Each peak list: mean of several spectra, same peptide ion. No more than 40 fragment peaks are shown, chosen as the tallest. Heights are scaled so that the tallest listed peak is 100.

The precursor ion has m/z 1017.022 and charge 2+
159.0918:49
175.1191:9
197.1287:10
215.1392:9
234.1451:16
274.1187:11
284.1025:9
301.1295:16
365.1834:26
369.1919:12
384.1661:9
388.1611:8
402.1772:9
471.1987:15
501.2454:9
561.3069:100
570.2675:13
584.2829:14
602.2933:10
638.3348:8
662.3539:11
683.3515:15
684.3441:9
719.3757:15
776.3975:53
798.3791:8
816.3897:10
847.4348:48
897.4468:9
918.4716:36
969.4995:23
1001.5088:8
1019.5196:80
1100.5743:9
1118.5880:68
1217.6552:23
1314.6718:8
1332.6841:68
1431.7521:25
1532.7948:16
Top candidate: LSWNTVDVVTAAGGTPVMSK 0.99
Modifications: none; Elemental formula: C89H145N23O29S; Intensity explained: 90%; Bond coverage: 14 of 19; Protein match: Phosphomannomutase (manB, P24175); Position in protein: 289-308; Organism: Escherichia coli
Labelled peaks:
m/z 159.0918: immonium W
m/z 197.1287: int(PV)
m/z 234.1451: y2
m/z 274.1187: int(SW)
m/z 301.1295: int(WN)
m/z 365.1834: y3
m/z 369.1919: b3-H2O
m/z 384.1661: int(WNT-H2O)
m/z 388.1611: int(SWN)
m/z 402.1772: int(WNT)
m/z 501.2454: b4
m/z 561.3069: y5
m/z 584.2829: b5-H2O
m/z 602.2933: b5
m/z 662.3539: y6
m/z 683.3515: b6-H2O
m/z 684.3441: b6-H2O isotope
m/z 719.3757: y7
m/z 776.3975: y8
m/z 798.3791: b7-H2O
m/z 816.3897: b7
m/z 847.4348: y9
m/z 897.4468: b8-H2O
m/z 918.4716: y10
m/z 1001.5088: y11-H2O
m/z 1019.5196: y11
m/z 1100.5743: y12-H2O
m/z 1118.5880: y12
m/z 1217.6552: y13
m/z 1314.6718: b13
m/z 1332.6841: y14
m/z 1431.7521: y15
m/z 1532.7948: y16

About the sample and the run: Taxonomy: Escherichia coli. Fragmentation: HCD.